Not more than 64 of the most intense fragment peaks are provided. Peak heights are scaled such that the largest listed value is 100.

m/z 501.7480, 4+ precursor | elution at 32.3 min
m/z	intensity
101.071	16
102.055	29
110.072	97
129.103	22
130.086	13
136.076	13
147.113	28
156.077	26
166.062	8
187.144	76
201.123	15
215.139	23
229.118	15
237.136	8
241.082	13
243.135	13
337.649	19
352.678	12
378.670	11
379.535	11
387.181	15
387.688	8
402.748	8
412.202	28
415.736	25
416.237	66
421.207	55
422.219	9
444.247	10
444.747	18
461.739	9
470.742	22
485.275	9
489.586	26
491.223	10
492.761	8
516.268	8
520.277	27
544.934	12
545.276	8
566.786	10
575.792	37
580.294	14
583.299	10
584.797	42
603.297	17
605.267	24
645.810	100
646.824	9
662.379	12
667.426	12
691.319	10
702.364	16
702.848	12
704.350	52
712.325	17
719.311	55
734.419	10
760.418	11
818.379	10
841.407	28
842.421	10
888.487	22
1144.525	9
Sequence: EEIHNNVEVVHTYRQH 0.99
Mods: none
Formula: C86H130N28O28
Precursor mass error: +1.0 ppm
Share of listed intensity explained: 51%
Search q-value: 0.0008
Protein's organism: Mus musculus
Order taken from the database: E1-I3, H4-V7, Y13-Q15
Ions assigned: {"Imm-Q": 101.071, "a1": 102.055, "Imm-H": 110.072, "Imm-Y": 136.076, "y1": 156.077, "internal VE-CO": 201.123, "internal EI-CO": 215.139, "internal VE": 229.118, "internal VH": 237.136, "b2-H2O": 241.082, "internal EI": 243.135, "y5++": 352.678, "y6-H2O++": 412.202, "y6++": 421.207, "y7-H2O++": 461.739, "y7++": 470.742, "b4-H2O": 491.223, "y8++": 520.277, "y13+++": 544.934, "y9-H2O++": 575.792, "y9++": 584.797, "y4": 603.297, "b5-H2O": 605.267, "y5": 704.350, "b6-H2O": 719.311, "b7-H2O": 818.379, "y6": 841.407}

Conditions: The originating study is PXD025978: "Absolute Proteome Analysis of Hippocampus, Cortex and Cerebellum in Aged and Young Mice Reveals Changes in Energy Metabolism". The sample material stems from Mus musculus. Sample details: strain: C57BL/10J; extract: SDS lysate, MED FASP LysC and trypsin digest. Proteolysis: trypsin. Spectra from Q Exactive HF, fragmentation method HCD.